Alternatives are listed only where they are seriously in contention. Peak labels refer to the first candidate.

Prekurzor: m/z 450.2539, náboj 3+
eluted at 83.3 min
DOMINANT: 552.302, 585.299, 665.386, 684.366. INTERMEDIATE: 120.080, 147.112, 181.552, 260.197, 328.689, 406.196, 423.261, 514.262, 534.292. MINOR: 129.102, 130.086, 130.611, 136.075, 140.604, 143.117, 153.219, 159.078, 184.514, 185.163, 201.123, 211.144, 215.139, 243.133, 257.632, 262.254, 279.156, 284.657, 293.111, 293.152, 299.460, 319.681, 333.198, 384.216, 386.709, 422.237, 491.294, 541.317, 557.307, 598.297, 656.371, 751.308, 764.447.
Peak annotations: 147.112: y1, 260.197: y2, 423.261: y3, 552.302: y4, 665.386: y5, 333.198: y5++, 764.447: y6, 514.262: b4, 257.632: b4++, 585.299: b5, 293.152: b5++, 684.366: b6, 129.102: y1-H2O, 130.086: y1-NH3, 534.292: y4-H2O, 557.307: a5, 656.371: a6, 215.139: int(LE-CO), 243.133: int(LE), 293.111: int(EY), 406.196: int(LEY), 136.075: immonium Y
ID: LREDAVLEYLK
Assignment confidence: 0.99
Lower-ranked matches: none
PTMs: none
Formula: C61H101N15O19
Calculated monoisotopic mass: 1347.7398 Da
Explained intensity: 75%
Protein match: Moesin (Msn, P26041)
Peptide ends: one end was not made by the enzyme

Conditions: Sample species: Mus musculus. Immortalized mouse bone-marrow-derived macrophages were stimulated with hexa-acylated Kdo2-lipid A or tetra-acylated lipid IVa extracellularly, by transfection, or by Pam3CSK4 priming followed by transfection (non-canonical inflammasome stimulation), and profiled by label-free proteomics. These runs are a pilot comparing acyloxyacyl hydrolase (AOAH) knockout and wild-type macrophages under double stimulation with Kdo2-lipid A. The sample: strain: immortalized bone-marrow-derived macrophages (iBMDM); material: cells; genotype: wild type; treatment: Pam3CSK4 priming then transfected Kdo2-lipid A (double stimulation); time: 6 h priming then 24 h transfection. Digestion of the proteins employed trypsin. The peptide ions were fragmented by HCD; the mass spectrometer was LTQ Orbitrap Elite.